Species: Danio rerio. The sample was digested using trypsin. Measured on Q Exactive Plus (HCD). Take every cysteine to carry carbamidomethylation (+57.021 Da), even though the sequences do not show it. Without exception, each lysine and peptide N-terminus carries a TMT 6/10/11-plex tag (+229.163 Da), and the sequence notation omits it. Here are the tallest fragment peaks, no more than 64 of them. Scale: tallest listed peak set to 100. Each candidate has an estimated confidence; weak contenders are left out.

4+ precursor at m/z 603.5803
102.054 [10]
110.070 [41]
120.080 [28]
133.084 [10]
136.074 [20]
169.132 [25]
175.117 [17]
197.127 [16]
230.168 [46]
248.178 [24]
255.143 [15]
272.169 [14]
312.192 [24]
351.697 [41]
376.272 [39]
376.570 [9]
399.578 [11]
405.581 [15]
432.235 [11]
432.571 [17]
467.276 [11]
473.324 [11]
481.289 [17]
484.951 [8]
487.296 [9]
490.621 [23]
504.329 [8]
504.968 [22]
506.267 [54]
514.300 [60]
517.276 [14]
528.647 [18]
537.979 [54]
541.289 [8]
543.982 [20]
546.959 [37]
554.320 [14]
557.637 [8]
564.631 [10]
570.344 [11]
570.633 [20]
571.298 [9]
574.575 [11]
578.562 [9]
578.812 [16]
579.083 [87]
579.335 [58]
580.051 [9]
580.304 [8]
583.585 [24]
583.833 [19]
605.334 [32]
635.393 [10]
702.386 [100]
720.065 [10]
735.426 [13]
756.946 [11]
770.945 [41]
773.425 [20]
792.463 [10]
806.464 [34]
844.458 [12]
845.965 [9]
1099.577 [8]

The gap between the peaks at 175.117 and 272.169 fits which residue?
Delta = 97.052; match: proline (P) (residue mass 97.053).

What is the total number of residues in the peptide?
It has 18 residues.

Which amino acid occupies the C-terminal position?
It is arginine (R).

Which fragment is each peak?
702.386 is y6, 579.083 is p-H3PO4⁴⁺, 579.335 is p-H3PO4⁴⁺ M+1, 506.267 is y4, 230.168 is whole tag, 351.697 is y6²⁺, 770.945 is b11-H3PO4²⁺, 546.959 is b11³⁺, 806.464 is b12-H3PO4²⁺, 605.334 is y5, 120.080 is immonium F, 169.132 is internal PV-CO, 312.192 is b4-H3PO4²⁺, 570.633 is b12³⁺, 773.425 is y7, 175.117 is y1, 197.127 is internal PV, 255.143 is y2-NH3, 272.169 is y2, 735.426 is b10-H3PO4²⁺, 844.458 is y8, 845.965 is y14²⁺, 541.289 is y11-H2O²⁺, 1099.577 is y11

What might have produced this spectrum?
RPAS[+79.9663]FKSPSAAAPVSFPR
Match confidence: 0.85
Not ruled out: RPASFKS[+79.9663]PSAAAPVSFPR - 0.10
Positional isomers that this scan does not fully resolve.

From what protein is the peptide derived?
EH domain-binding protein 1-like protein 1 isoform X5 (ehbp1l1b, A0A8M9Q6I6), residues 226 to 243.

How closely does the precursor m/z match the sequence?
Theoretical m/z = 603.5805, thus error = -0.3 ppm.

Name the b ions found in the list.
b11 and b12.

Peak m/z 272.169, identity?
m/z 272.169 corresponds to y2, i.e. the last 2 residues (PR), charge 1+.